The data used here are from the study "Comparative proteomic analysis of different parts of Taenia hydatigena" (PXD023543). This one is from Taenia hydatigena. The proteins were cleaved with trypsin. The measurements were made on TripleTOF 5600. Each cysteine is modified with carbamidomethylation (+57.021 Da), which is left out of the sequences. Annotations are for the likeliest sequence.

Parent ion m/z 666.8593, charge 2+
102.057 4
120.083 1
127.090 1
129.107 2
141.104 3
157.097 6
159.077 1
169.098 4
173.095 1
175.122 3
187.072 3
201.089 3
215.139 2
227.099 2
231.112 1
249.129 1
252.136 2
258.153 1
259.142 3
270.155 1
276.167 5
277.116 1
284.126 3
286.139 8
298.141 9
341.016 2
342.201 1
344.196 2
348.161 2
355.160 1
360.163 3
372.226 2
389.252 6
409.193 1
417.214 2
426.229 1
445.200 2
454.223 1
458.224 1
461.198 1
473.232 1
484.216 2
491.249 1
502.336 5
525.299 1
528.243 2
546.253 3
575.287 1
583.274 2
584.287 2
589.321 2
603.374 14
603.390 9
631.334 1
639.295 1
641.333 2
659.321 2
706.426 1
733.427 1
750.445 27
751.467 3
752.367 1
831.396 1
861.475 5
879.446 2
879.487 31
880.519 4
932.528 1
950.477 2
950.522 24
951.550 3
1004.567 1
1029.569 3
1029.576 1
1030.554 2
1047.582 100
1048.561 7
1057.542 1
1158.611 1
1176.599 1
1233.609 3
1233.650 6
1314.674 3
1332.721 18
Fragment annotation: 175.122 = y1 +R, 276.167 = y2 +T, 389.252 = y3 +I, 502.336 = y4 +L, 603.390 = y5 +T, 750.445 = y6 +F, 879.487 = y7 +E, 950.522 = y8 +A, 1047.582 = y9 +P, 1233.650 = y11 +GE, 157.097 = b2 +VG, 286.139 = b3 +E, 454.223 = b5 +PA, 583.274 = b6 +E, 831.396 = b8 +FT, 1057.542 = b10 +LI, 1158.611 = b11 +T, 258.153 = y2-H2O, 259.142 = y2-NH3, 372.226 = y3-NH3, 733.427 = y6-NH3, 861.475 = y7-H2O, 932.528 = y8-H2O, 1029.576 = y9-H2O, 1030.554 = y9-NH3, 1029.569 = a10, 1332.721 = prec, 159.077 = internal GE-CO, 169.098 = internal PA, 187.072 = internal GE, 201.089 = internal AE, 215.139 = internal TL, 277.116 = internal EF, 284.126 = internal GEP, 298.141 = internal EPA, 355.160 = internal GEPA, 491.249 = internal EFTL, 546.253 = internal PAEFT, 120.083 = imm(F)
Top hit: VGEPAEFTLITR (very high, 99%)
Modifications: none; Monoisotopic mass: 1331.7085 Da; Mass error: -3.4 ppm; Intensity explained: 76%; Bonds covered: 11 of 11; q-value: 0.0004; Observed mass: 1331.704 Da; Order taken from the database: none